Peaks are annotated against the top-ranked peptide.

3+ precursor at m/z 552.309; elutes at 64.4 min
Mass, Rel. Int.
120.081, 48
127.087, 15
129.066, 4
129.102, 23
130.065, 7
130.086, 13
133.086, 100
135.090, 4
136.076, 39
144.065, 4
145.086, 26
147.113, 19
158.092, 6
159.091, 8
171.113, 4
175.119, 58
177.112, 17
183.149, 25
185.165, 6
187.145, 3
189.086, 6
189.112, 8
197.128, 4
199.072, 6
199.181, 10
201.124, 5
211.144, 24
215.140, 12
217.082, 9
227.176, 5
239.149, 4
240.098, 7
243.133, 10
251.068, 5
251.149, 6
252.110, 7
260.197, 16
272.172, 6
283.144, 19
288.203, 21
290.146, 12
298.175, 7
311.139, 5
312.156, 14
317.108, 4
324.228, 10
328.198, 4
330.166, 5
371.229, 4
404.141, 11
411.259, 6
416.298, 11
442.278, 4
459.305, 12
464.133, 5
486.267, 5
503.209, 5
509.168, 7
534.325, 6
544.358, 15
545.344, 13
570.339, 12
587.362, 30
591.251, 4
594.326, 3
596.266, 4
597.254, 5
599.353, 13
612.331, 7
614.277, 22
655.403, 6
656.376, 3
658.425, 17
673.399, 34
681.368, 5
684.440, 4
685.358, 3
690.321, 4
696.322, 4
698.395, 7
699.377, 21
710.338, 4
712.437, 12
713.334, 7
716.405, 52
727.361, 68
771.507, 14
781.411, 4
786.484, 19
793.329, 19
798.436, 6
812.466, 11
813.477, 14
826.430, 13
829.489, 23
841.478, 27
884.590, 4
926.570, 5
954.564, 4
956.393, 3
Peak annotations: 158.092 [y1-NH3] | 175.119 [y1] | 183.149 [a2] | 211.144 [b2] | 288.203 [y2] | 298.175 [internal PIS] | 317.108 [internal SND] | 324.228 [b3] | 404.141 [internal SSND] | 411.259 [b4] | 442.278 [y3-NH3] | 459.305 [y3] | 570.339 [y4-NH3] | 587.362 [y4] | 594.326 [b6-H2O] | 612.331 [b6] | 614.277 [internal PISSND] | 698.395 [y5-H2O] | 699.377 [y5-NH3] | 710.338 [b7-NH3] | 716.405 [y5] | 727.361 [b7] | 798.436 [a8] | 812.466 [y6-NH3] | 826.430 [b8] | 829.489 [y6]
Candidate: IPISSNDVIEQK[Carbamyl]LR (probable)
Formula: C71H123N21O24
Backbone bonds with an ion: 11 of 13
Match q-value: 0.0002
Protein: Ribosomal protein L7 (PTSG_04333, F2U889)
Position in protein: 162-175
Species: Salpingoeca rosetta

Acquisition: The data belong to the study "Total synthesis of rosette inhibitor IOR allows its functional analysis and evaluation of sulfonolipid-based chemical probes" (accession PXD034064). Peptides were produced with trypsin as the protease.